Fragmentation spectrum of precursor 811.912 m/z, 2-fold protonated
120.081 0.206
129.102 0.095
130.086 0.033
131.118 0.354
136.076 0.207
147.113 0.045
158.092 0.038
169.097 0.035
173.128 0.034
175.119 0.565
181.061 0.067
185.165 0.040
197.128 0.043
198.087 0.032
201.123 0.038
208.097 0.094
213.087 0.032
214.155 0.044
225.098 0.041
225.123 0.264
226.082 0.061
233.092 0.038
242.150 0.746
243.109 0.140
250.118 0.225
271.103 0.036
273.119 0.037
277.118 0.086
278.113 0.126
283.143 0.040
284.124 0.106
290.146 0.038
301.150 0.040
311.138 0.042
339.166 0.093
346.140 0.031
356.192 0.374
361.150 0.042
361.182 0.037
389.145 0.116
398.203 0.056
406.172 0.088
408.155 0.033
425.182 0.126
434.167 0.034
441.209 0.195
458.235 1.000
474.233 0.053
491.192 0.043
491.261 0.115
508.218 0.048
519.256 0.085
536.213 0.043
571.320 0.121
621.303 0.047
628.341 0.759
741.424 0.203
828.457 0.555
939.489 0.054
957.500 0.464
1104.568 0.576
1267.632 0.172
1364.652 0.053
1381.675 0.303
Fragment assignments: 175.119 [y1 +R] | 290.146 [y2 +D] | 361.182 [y3 +A] | 458.235 [y4 +P] | 571.320 [y5 +L] | 628.341 [y6 +G] | 741.424 [y7 +I] | 828.457 [y8 +S] | 957.500 [y9 +E] | 1104.568 [y10 +F] | 1267.632 [y11 +Y] | 1381.675 [y12 +N] | 242.150 [b2 +LQ] | 356.192 [b3 +N] | 519.256 [b4 +Y] | 158.092 [y1-NH3] | 273.119 [y2-NH3] | 441.209 [y4-NH3] | 939.489 [y9-H2O] | 1364.652 [y12-NH3] | 225.123 [b2-NH3] | 339.166 [b3-NH3] | 214.155 [a2] | 491.261 [a4] | 169.097 [internal PA] | 173.128 [internal SI-CO] | 201.123 [internal SI] | 243.109 [internal QN] | 250.118 [internal NY-CO] | 277.118 [internal FE] | 278.113 [internal NY] | 283.143 [internal YF-CO] | 284.124 [internal PAD] | 311.138 [internal YF] | 406.172 [internal QNY] | 425.182 [internal NYF] | 120.081 [imm. F] | 136.076 [imm. Y]
Assignment: LQNYFESIGLPADR - very high, 99%
Matched intensity: 84%
Bonds covered: 12 of 13
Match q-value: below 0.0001
Species: Aliivibrio salmonicida

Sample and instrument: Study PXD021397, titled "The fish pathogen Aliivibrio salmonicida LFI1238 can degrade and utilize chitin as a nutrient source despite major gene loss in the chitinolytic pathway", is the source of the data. The sample was prepared from Aliivibrio salmonicida LFI1238. Conditions of this sample: strain: LFI1238; medium: minimal medium with 1% beta-chitin as sole carbon source; time: mid-exponential phase. Cleaved with trypsin. The fragmentation method was HCD, and the measurements were made on Q Exactive.